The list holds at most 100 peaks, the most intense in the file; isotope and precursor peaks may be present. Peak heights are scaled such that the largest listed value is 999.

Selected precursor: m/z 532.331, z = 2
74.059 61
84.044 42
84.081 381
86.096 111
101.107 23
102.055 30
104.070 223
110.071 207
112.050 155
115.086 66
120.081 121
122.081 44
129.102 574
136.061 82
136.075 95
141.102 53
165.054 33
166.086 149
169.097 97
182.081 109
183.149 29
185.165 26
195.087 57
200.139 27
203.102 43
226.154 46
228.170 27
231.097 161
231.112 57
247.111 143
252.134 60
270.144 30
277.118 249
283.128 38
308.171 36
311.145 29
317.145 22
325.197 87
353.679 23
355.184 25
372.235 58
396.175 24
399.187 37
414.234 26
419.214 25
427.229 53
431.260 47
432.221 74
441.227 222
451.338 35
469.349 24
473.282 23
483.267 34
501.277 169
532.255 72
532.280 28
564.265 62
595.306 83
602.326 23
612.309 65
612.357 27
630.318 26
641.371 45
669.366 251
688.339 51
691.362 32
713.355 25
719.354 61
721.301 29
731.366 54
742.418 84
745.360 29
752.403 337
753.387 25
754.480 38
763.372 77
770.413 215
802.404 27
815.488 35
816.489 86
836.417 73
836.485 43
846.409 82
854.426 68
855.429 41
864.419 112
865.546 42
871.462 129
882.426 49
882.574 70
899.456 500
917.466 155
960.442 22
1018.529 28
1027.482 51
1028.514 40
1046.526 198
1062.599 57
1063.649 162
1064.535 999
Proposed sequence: KVKIPTSKY
Estimated probability: 0.90
PTMs: none
Molecular formula: C50H86N12O13
Explained intensity: 14%
Bonds covered: 4 of 8
Measured neutral mass: 1062.647 Da
Order taken from the database: K1-V2, K3-I4, P5-S7
What each peak is:
84.081 → K-NH3 immonium
1063.649 → precursor
86.096 → L/I immonium
182.081 → y1
136.075 → Y immonium
595.306 → y5
882.574 → b8
74.059 → T immonium
836.485 → y7
865.546 → b8-NH3
754.480 → b7
451.338 → b4-H2O
691.362 → y6-NH3
228.170 → b2
469.349 → b4
101.107 → a1

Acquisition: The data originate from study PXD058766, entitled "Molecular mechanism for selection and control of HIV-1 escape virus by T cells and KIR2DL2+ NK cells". Species listed for the study: Homo sapiens and Human immunodeficiency virus 1. The sample: strain: CD4.221-C*12:02; material: B lymphoblastoid cells; treatment: HIV-1 NL4-3 infection; genotype: virus wild type; time: 3 days post infection; extract: HLA class I peptides (W6/32 immunoprecipitation); fraction: odd fraction pool. The spectra come from peptides that were not subjected to protease digestion. The mass spectrometer was Q Exactive HF.